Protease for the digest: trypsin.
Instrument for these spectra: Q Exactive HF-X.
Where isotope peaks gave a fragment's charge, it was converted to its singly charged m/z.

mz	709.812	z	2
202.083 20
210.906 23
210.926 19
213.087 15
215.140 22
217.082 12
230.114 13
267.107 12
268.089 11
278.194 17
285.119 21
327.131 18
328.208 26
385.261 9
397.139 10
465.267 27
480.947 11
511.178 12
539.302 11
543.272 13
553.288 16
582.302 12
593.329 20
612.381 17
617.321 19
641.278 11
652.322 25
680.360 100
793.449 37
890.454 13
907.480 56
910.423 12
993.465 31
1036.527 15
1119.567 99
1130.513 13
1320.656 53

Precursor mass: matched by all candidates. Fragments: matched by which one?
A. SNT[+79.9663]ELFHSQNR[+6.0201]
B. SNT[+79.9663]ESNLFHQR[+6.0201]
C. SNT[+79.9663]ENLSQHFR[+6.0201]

C.

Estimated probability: 0.95
Fragment matches: 202.083: b(2), 285.119: b(3)-H3PO4, 328.208: y(2), 465.267: y(3), 593.329: y(4), 680.360: y(5), 793.449: y(6), 890.454: y(7)-NH3, 907.480: y(7), 1036.527: y(8), 1119.567: y(9)-H3PO4